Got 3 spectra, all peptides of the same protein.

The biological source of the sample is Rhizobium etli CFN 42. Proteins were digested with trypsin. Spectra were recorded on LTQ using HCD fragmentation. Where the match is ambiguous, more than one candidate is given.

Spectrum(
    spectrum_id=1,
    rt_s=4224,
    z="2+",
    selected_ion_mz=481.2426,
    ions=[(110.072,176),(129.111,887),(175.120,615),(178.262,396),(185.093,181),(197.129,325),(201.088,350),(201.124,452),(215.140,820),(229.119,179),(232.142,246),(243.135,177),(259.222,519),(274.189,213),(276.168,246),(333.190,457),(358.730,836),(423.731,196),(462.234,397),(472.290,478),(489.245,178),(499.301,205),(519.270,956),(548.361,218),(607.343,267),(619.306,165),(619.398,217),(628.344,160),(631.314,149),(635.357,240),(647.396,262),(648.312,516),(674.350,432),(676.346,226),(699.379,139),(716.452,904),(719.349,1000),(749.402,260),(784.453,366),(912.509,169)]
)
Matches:
1. ELAEWTGR - almost certain, 99%
Matched peaks:
175.120 y1
215.140 a2
232.142 y2
243.135 b2
333.190 y3
519.270 y4
648.312 y5
719.349 y6

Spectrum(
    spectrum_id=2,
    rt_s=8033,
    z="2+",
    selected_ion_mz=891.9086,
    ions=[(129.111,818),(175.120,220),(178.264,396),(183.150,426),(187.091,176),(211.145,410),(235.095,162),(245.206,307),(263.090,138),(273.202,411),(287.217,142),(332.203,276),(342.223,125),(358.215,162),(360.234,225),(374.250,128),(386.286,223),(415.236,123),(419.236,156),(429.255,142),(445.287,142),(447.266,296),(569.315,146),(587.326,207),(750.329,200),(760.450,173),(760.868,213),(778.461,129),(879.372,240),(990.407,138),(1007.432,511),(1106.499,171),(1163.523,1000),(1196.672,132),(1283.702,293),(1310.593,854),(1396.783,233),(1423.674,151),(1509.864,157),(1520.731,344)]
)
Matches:
1. MMPLFGVQETEEESR - almost certain, 99%
Matched peaks:
175.120 y1
235.095 a2
263.090 b2
358.215 internal PLF
415.236 internal PLFG
750.329 y6
760.868 y13(2+)
879.372 y7
990.407 y8-17
1007.432 y8
1106.499 y9
1163.523 y10
1310.593 y11
1423.674 y12
1520.731 y13

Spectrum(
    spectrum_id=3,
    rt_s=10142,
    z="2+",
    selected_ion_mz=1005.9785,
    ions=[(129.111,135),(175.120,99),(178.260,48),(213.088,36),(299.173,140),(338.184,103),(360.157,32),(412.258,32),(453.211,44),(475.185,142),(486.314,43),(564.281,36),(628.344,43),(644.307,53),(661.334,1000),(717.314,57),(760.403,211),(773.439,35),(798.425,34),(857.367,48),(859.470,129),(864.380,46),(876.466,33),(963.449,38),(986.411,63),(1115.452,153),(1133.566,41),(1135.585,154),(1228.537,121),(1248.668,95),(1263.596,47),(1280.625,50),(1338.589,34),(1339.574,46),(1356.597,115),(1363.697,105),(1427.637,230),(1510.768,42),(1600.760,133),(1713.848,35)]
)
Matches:
1. SSNPDFDLEFVVPPEYR - almost certain, 99%
Matched peaks:
175.120 y1
213.088 internal PD
338.184 y2
360.157 internal PDF
475.185 internal PDFD
564.281 y4
644.307 y5-17
661.334 y5
717.314 internal PDFDLE
760.403 y6
859.470 y7
1135.585 y9
1248.668 y10
1363.697 y11
1510.768 y12

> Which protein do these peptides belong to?
exopolyphosphatase (ppx2, Q2KA41).

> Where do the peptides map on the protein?
ELAEWTGR (336-343), MMPLFGVQETEEESR (344-358), SSNPDFDLEFVVPPEYR (463-479).

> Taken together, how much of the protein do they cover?
Of the 506 residues in the protein, the peptides cover 40, or 8%.